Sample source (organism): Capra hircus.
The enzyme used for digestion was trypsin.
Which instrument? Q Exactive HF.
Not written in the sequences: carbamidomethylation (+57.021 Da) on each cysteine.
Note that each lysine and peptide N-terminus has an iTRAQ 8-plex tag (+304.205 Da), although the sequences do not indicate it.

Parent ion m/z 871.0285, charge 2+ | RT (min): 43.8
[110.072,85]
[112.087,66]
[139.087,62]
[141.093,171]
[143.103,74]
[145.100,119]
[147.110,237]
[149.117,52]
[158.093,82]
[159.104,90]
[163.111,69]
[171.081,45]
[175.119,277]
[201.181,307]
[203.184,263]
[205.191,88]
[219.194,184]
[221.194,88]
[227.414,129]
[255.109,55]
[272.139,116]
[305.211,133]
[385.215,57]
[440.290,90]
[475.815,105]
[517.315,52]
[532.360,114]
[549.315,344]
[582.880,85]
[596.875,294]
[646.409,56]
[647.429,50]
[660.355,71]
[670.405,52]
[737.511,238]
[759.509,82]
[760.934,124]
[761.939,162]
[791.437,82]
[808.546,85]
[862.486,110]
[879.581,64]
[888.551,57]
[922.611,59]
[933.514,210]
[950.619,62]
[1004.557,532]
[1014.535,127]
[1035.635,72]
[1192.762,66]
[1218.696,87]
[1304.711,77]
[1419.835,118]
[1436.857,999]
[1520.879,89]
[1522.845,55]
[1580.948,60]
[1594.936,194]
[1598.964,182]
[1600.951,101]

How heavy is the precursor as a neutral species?
1740.042 Da, the result of (m/z minus 1.00728) times 2.

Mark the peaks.
y1+ +R at 175.119; y4+ +FLN at 549.315; y6+ +LE at 791.437; y7+ +A at 862.486; y8+ +A at 933.514; y9+ +A at 1004.557; b1+ +K at 737.511; b2+ +A at 808.546; b3+ +A at 879.581; b4+ +A at 950.619; b5++ +L at 532.360; b6+ +E at 1192.762; b6++ at 596.875; b7++ +F at 670.405; y1-NH3+ at 158.093; y2-NH3+ at 272.139; y3-NH3+ at 385.215; y5-H2O+ at 660.355; immonium R-NH3 at 112.087; cleaved tag at 305.211

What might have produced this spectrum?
{"KAAALEFLNR": "firm, 99%"}

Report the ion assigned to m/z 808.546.
What appears at m/z 808.546 is b2+, namely the first 2 residues (KA), charge 1+.

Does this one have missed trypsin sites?
Cleavage was missed after K1, for a total of 1.